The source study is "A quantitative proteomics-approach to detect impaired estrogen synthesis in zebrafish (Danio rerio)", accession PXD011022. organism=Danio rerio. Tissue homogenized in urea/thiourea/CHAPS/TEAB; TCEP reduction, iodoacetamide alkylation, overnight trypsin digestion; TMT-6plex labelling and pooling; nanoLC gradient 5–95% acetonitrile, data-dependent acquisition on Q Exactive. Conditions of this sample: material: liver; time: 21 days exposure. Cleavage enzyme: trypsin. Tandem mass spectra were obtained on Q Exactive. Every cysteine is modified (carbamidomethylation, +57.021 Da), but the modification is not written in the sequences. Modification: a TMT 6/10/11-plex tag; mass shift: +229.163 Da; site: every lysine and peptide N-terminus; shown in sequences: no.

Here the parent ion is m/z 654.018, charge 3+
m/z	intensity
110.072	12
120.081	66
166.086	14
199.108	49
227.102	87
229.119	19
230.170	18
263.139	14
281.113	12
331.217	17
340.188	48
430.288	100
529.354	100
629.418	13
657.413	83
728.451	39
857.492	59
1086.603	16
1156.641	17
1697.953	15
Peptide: TVVQAEIDAAPELIDF
P(correct): 99%
Modified residues: only the fixed ones
Elemental formula: C86[13C]4H143N18[15N]O29
Bond coverage: 9 of 15
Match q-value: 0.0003
Specificity: one end was not made by the enzyme
Peak assignments:
430.288,b2
529.354,b3
227.102,internal PE
657.413,b4
120.081,imm. F
857.492,b6
199.108,internal PE-28
340.188,internal PEL
728.451,b5
229.119,internal ID
230.170,tag ion
331.217,b1
1156.641,b9
166.086,y1
629.418,a4
281.113,y2